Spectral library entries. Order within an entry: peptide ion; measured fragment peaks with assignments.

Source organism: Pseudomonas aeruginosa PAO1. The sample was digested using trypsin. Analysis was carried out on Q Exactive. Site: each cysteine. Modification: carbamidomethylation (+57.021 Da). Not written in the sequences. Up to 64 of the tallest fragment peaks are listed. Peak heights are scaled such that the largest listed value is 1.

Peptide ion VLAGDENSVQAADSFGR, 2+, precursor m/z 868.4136
129.102 (0.12)
175.119 (0.12) [y1]
176.020 (0.08)
178.052 (0.12)
185.165 (0.16) [a2]
210.025 (1.00)
211.010 (0.10)
213.159 (0.15) [b2]
281.915 (0.10)
299.926 (0.09)
323.923 (0.53)
325.920 (0.34)
462.954 (0.16)
466.238 (0.15) [y4]
605.365 (0.35)
664.342 (0.12)
664.846 (0.14)
723.340 (0.28) [y7]
832.389 (0.09)
851.400 (0.32) [y8]
1037.507 (0.11) [y10]
1151.542 (0.12) [y11]
1280.594 (0.09) [y12]
1523.664 (0.25) [y15]
Conf.: 99%

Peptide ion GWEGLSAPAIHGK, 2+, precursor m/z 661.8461
101.071 (0.08)
102.055 (0.12) [imm. E]
104.053 (0.10)
110.072 (0.30) [imm. H]
115.087 (0.08)
120.081 (1.00)
129.102 (0.33) [y1-H2O]
130.065 (0.08)
132.081 (0.26)
136.076 (0.11)
147.112 (0.08) [y1]
157.133 (0.30)
159.091 (0.08) [imm. W]
175.119 (0.39)
177.101 (0.07)
178.054 (0.11)
185.164 (0.09)
187.086 (0.08)
204.135 (0.10) [y2]
210.025 (0.66)
216.113 (0.39) [a2]
233.165 (0.65)
244.109 (0.66) [b2]
261.160 (0.28)
327.129 (0.12)
341.192 (0.32) [y3]
377.144 (0.09)
418.216 (0.10)
432.257 (0.08)
448.218 (0.11)
462.235 (0.07)
466.242 (0.20)
519.285 (0.10)
588.807 (0.11)
622.365 (0.61) [y6]
653.318 (0.07)
689.832 (0.39)
693.405 (0.23) [y7]
736.361 (0.17)
738.371 (0.10)
746.855 (0.11)
760.422 (0.12)
761.367 (0.54)
762.388 (0.07)
771.878 (0.08)
779.352 (0.08)
780.438 (0.62) [y8]
789.355 (0.10)
794.388 (0.09)
797.378 (0.07)
814.367 (0.08)
848.470 (0.29)
852.900 (0.09)
853.391 (0.11)
874.513 (0.07)
885.920 (0.07)
889.473 (0.10)
899.922 (0.25)
950.542 (0.51) [y10]
952.423 (0.26)
1040.507 (0.21)
1052.526 (0.08)
1076.556 (0.08)
1079.575 (0.22) [y11]
Conf.: 99%

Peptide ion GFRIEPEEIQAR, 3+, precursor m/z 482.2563
102.055 (0.17) [imm. E]
103.021 (0.11)
115.087 (0.08)
120.081 (0.48) [imm. F]
129.102 (0.11)
157.133 (0.23)
158.092 (0.07) [y1-NH3]
160.043 (0.07)
175.119 (0.33) [y1]
177.102 (0.14) [a2]
178.053 (0.15)
180.011 (0.13)
185.128 (0.09)
197.128 (0.08)
199.107 (0.16) [internal EP-CO]
204.044 (0.06)
207.031 (0.06)
210.025 (0.26)
212.021 (0.10)
215.138 (0.04)
223.647 (0.07)
227.102 (0.21) [internal EP]
233.164 (0.11)
244.152 (0.04) [y4^2]
246.156 (0.27) [y2]
280.029 (0.04)
288.168 (0.08)
288.202 (0.06)
350.694 (0.19) [b6^2]
356.145 (0.08) [internal EPE]
356.203 (0.04) [y3-H2O]
357.186 (0.13) [y3-NH3]
361.196 (0.24) [b3]
374.214 (0.62) [y3]
400.055 (0.06)
412.718 (0.15) [y7-H2O^2]
415.215 (0.04) [b7^2]
418.064 (0.11)
421.720 (0.13) [y7^2]
446.286 (0.08) [a4]
472.228 (0.09)
474.284 (0.16) [b4]
479.734 (0.07) [b8^2]
487.299 (0.66) [y4]
575.330 (0.27) [a5]
598.332 (0.13) [y5-H2O]
599.320 (0.06) [y5-NH3]
603.325 (1.00) [b5]
616.340 (0.85) [y5]
687.344 (0.04)
701.385 (0.08)
702.400 (0.13)
704.361 (0.14)
709.363 (0.07)
727.372 (0.21) [y6-H2O]
742.349 (0.04)
745.387 (0.26) [y6]
801.426 (0.08) [a7]
813.386 (0.08)
829.420 (0.37) [b7]
842.436 (0.18) [y7]
930.459 (0.10)
940.451 (0.07) [b8-H2O]
958.461 (0.31) [b8]
Conf.: 99%